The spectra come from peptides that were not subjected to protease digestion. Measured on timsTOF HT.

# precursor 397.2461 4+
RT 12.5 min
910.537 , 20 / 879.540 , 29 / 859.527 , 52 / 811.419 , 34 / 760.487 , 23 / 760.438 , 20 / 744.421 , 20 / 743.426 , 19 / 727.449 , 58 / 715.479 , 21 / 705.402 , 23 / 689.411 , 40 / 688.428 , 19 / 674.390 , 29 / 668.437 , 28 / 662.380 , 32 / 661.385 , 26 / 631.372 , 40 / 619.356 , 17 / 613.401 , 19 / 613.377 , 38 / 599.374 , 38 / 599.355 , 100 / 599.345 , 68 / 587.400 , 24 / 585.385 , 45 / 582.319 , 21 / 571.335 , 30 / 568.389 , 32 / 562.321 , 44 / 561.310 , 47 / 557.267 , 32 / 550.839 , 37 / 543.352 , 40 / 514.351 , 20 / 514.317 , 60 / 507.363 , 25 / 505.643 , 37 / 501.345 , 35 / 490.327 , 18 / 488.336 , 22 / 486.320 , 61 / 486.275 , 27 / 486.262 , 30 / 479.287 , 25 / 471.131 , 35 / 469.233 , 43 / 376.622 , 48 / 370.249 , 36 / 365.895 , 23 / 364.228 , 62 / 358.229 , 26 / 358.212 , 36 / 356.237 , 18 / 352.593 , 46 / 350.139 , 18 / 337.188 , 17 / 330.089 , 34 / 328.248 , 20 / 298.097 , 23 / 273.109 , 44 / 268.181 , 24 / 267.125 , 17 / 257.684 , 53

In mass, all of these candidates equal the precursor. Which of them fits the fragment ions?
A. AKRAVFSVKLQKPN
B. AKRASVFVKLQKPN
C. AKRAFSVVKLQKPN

Pick B, AKRASVFVKLQKPN. The b and y ion matches total 9 for A, 12 for B and 10 for C.

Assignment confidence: near certain
Annotation:
| m/z | ion |
|---|---|
| 599.36 | y5 |
| 364.23 | y6²⁺ |
| 486.32 | a5 |
| 514.32 | b5 |
| 727.45 | y6 |
| 859.53 | b8 |
| 585.39 | a6 |
| 469.23 | y4-NH3 |
| 613.38 | b6 |
| 505.64 | y13³⁺ |
| 358.21 | y3 |
| 370.25 | internal-KLQ |
| 571.34 | y10-H2O²⁺ |
| 486.26 | y4 |
| 358.23 | y9³⁺ |
| 582.32 | y5-NH3 |
| 328.25 | a3 |
| 760.44 | b7 |
| 743.43 | b7-NH3 |
| 356.24 | b3 |